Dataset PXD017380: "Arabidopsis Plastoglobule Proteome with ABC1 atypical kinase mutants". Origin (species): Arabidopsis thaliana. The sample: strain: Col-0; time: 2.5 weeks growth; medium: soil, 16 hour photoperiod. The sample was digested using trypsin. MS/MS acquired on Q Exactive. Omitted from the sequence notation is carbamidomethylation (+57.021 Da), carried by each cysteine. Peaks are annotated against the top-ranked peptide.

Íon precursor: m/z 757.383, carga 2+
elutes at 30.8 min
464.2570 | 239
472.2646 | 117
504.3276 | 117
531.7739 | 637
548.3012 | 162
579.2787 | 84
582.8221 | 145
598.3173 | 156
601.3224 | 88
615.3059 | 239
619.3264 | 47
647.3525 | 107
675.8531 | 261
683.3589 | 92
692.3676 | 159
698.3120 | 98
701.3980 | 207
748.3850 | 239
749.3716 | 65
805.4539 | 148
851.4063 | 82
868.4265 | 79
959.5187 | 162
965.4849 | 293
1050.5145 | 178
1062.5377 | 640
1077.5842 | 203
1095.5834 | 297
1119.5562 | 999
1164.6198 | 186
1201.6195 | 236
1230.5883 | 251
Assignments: 464.2570 y4, 579.2787 y5 +D, 692.3676 y6 +I, 805.4539 y7 +L, 1077.5842 y10 +GSK, 1164.6198 y11 +S, 582.8221 y11++, 647.3525 y12++ +E, 675.8531 y13++ +G, 1050.5145 b10, 748.3850 parent-H2O++
Proposed peptide: YGESGSKLIDMSVK - high, 99%
Modified residues: none; Calculated monoisotopic mass: 1512.7494 Da; Share of listed intensity explained: 28%; Backbone bonds with an ion: 8 of 13; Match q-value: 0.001; Protein: ATP synthase subunit delta, chloroplastic (ATPD, Q9SSS9); Organism: Arabidopsis thaliana; Observed mass: 1512.751 Da